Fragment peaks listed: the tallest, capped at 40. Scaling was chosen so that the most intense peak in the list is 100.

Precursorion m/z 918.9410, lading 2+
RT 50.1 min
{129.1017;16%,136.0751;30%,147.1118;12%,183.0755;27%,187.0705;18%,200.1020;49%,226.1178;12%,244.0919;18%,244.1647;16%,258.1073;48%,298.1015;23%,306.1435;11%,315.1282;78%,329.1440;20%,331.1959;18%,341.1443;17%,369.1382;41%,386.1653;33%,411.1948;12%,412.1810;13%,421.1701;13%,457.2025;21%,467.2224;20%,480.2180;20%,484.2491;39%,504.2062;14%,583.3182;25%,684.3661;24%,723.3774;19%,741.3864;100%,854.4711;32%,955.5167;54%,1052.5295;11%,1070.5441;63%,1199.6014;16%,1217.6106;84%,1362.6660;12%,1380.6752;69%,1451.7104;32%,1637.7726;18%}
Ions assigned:
147.1118 y1
244.1647 y2
331.1959 y3
484.2491 y4
583.3182 y5
684.3661 y6
741.3864 y7
854.4711 y8
955.5167 y9
1070.5441 y10
1217.6106 y11
1380.6752 y12
1451.7104 y13
1637.7726 y15
200.1020 b2
315.1282 b3
386.1653 b4
457.2025 b5
129.1017 y1-H2O
467.2224 y4-NH3
723.3774 y7-H2O
1052.5295 y10-H2O
1199.6014 y11-H2O
1362.6660 y12-H2O
183.0755 b2-NH3
298.1015 b3-NH3
369.1382 b4-NH3
187.0705 internal DA
244.0919 internal QD
258.1073 internal DAA
306.1435 internal AAY
411.1948 internal GTVH[Oxidation]
421.1701 internal DAAY
136.0751 imm(Y)
Best match: AQDAAYFDTLGTVH[Oxidation]SPK (probable, 90%)
Mods: oxidation on H14; Elemental formula: C81H121N21O28; Precursor mass error: -0.8 ppm; Matched intensity: 92%; Order not fixed by the main ion series: A1-Q2

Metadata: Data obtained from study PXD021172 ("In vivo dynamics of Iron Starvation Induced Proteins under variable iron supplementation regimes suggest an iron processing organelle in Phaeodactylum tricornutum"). The sample was prepared from Phaeodactylum tricornutum. The sample: material: cells. For digestion, trypsin was used. Acquisition instrument: Q Exactive Plus.